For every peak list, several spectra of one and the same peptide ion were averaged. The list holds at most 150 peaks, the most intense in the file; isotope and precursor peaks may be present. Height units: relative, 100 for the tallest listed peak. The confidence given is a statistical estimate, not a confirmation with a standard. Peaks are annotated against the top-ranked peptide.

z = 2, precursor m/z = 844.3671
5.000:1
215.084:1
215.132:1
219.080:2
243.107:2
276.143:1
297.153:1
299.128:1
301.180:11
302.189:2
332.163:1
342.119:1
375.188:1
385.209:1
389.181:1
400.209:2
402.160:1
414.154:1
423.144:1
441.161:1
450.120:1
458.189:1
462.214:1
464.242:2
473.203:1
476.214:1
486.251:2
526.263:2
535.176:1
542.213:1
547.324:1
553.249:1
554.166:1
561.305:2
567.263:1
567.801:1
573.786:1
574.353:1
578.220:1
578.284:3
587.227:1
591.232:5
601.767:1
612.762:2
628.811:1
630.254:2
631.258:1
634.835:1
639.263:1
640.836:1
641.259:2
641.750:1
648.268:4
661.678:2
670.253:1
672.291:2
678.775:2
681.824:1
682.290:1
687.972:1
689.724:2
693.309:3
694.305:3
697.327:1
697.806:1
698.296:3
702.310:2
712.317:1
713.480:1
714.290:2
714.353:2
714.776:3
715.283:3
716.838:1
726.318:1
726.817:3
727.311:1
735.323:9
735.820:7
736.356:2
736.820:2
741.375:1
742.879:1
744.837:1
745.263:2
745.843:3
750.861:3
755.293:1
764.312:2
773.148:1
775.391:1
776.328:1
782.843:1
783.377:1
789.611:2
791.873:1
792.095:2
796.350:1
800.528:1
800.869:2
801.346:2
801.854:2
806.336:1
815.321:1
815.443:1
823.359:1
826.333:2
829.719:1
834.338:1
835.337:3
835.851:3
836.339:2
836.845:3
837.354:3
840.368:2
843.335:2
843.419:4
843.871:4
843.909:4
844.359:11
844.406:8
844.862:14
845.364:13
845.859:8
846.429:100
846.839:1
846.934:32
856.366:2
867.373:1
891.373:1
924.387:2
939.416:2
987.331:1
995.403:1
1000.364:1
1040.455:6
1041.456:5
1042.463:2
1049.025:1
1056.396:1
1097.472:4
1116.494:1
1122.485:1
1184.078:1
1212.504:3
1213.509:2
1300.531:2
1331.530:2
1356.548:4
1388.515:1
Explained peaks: y3 +PGK 301.180; y4 +Y 464.242; y5 +N 578.284; y6 +N[Deamidated] 693.309; y7 +Y 856.366; y9 +PS 1040.455; y10 +G 1097.472; y11 +D 1212.504; y13 +GS 1356.548; y13^2 678.775; y14^2 +L 735.323; b2 +SM 219.080; b3 +L 332.163; b4 +G 389.181; b5 +S 476.214; b6 +D 591.232; b7 +G 648.268; b10 +PSY 995.403; y12-18^2 641.259; y12-17^2 641.750; y13-17^2 670.253; y14-18^2 726.318; y14-17^2 726.817; b5-18 458.189; b7-18 630.254; prec-18^2 835.337; prec-17^2 835.851; prec^2 844.359; y3+i 302.189; b7-18+i 631.258; y14-17^2+i 727.311; y14^2+i 735.820; prec-17^2+i 836.339; prec-17^2+2i 836.845; prec-17^2+3i 837.354; prec^2+i 844.862; prec^2+2i 845.364; prec^2+3i 845.859; y9+i 1041.456; y9+2i 1042.463; y11+i 1213.509
Peptide: SMLGSDGPSYN[Deamidated]NYPGK, probability 85%; or SMLGSDGPSYNN[Deamidated]YPGK, probability 15%
These differ only in where the modification sits.
Modifications: deamidation on N11
Molecular formula: C72H106N18O27S
Theoretical neutral mass: 1686.7196 Da
Share of listed intensity explained: 34%
Residues the ladder does not order: S1-M2, P8-S9, P14-K16

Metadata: Sample: Zea mays. Fragmentation was done with CID.